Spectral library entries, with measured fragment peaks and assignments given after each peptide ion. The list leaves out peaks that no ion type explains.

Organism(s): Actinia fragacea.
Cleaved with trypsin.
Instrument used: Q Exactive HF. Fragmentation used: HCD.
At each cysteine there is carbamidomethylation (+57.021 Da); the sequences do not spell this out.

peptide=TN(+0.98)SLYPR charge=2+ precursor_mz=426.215
mass=112.087, height=26 (Imm-R-NH3)
mass=136.075, height=203 (Imm-Y)
mass=158.092, height=26 (y1-NH3)
mass=173.128, height=82 (internal-SL-CO)
mass=175.118, height=227 (y1)
mass=183.112, height=104 (internal-SL-H2O)
mass=189.086, height=318 (a2)
mass=199.070, height=38 (b2-H2O)
mass=201.123, height=104 (internal-SL)
mass=217.081, height=373 (b2)
mass=255.144, height=220 (y2-NH3)
mass=272.170, height=284 (y2)
mass=286.102, height=126 (b3-H2O)
mass=304.113, height=114 (b3)
mass=366.685, height=22 (y6-H2O++)
mass=418.207, height=50 (y3-NH3)
mass=435.233, height=465 (y3)
mass=548.317, height=233 (y4)
mass=617.338, height=28 (y5-H2O)
mass=635.348, height=999 (y5)
mass=732.365, height=71 (y6-H2O)
mass=750.374, height=260 (y6)
Probability: 99%

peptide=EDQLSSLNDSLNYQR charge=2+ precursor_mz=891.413
mass=101.071, height=312 (Imm-Q)
mass=175.118, height=140 (y1)
mass=227.065, height=113 (b2-H2O)
mass=242.149, height=67 (internal-QL)
mass=244.092, height=130 (internal-DQ)
mass=303.176, height=97 (y2)
mass=355.121, height=419 (b3-H2O)
mass=373.133, height=474 (b3)
mass=466.237, height=170 (y3)
mass=468.207, height=121 (b4-H2O)
mass=555.237, height=140 (b5-H2O)
mass=580.281, height=165 (y4)
mass=693.365, height=115 (y5)
mass=780.395, height=226 (y6)
mass=895.420, height=191 (y7)
mass=1009.465, height=605 (y8)
mass=1122.546, height=408 (y9)
mass=1209.582, height=464 (y10)
mass=1296.615, height=999 (y11)
mass=1409.696, height=193 (y12)
Probability: 99%

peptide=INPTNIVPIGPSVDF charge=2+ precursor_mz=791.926
mass=120.081, height=147 (Imm-F)
mass=155.081, height=81 (internal-GP)
mass=166.085, height=72 (y1)
mass=171.113, height=45 (internal-IG)
mass=181.097, height=46 (internal-PT-H2O)
mass=199.106, height=95 (internal-PT)
mass=224.102, height=94 (internal-GPS-H2O)
mass=228.133, height=94 (b2)
mass=242.112, height=73 (internal-GPS)
mass=268.164, height=94 (internal-PIG)
mass=281.112, height=152 (y2)
mass=295.139, height=186 (internal-NPT-H2O)
mass=313.150, height=270 (internal-NPT)
mass=327.200, height=56 (internal-NIV)
mass=341.181, height=54 (internal-GPSV)
mass=380.181, height=45 (y3)
mass=398.237, height=120 (a4)
mass=399.185, height=96 (internal-PSVD)
mass=408.224, height=64 (b4-H2O)
mass=426.232, height=390 (b4)
mass=427.191, height=84 (internal-NPTN)
mass=452.249, height=58 (internal-PIGPS)
mass=523.249, height=92 (b5-NH3)
mass=525.302, height=229 (internal-PTNIV)
mass=540.274, height=275 (b5)
mass=551.316, height=112 (internal-PIGPSV)
mass=564.264, height=348 (y5)
mass=621.285, height=374 (y6)
mass=636.331, height=90 (b6-NH3)
mass=653.361, height=218 (b6)
mass=735.397, height=99 (b7-NH3)
mass=752.426, height=219 (b7)
mass=831.419, height=999 (y8)
mass=930.488, height=140 (y9)
Probability: 99%